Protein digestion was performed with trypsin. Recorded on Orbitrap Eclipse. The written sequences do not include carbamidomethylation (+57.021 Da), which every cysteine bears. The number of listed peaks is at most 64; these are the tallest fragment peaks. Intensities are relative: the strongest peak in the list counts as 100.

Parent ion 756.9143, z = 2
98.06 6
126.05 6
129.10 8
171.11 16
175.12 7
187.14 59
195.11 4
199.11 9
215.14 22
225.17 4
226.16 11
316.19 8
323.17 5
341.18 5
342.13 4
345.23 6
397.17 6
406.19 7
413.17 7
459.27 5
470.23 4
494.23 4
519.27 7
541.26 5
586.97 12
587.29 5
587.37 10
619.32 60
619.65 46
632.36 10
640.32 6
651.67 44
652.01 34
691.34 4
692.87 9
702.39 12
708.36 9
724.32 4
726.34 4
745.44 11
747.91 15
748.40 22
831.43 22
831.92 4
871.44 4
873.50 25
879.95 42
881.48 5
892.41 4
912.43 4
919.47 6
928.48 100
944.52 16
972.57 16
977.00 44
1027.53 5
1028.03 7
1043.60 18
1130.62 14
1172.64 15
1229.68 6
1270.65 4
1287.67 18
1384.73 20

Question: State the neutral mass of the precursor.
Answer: Subtract 1.00728 from the m/z and multiply the result by 2: 1511.814 Da.

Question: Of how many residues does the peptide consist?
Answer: It has 13 residues.

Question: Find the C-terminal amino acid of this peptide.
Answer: It is arginine (R).

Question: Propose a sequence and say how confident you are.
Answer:
1. KPDEAVQLLLACR: 99%

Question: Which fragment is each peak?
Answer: 175.12 [y1], 406.19 [y3], 519.27 [y4], 632.36 [y5], 745.44 [y6], 873.50 [y7], 972.57 [y8], 1043.60 [y9], 1172.64 [y10], 1287.67 [y11], 1384.73 [y12], 692.87 [y12 2+], 226.16 [b2], 341.18 [b3], 470.23 [b4], 541.26 [b5], 881.48 [b8], 1270.65 [y11-NH3], 323.17 [b3-H2O], 747.91 [prec-H2O 2+], 748.40 [prec-NH3 2+], 342.13 [PDE internal], 413.17 [PDEA internal]

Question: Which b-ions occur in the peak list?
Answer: b2, b3, b4, b5 and b8.

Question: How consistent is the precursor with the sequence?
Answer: The computed m/z is 756.9138; the error is therefore +0.7 ppm.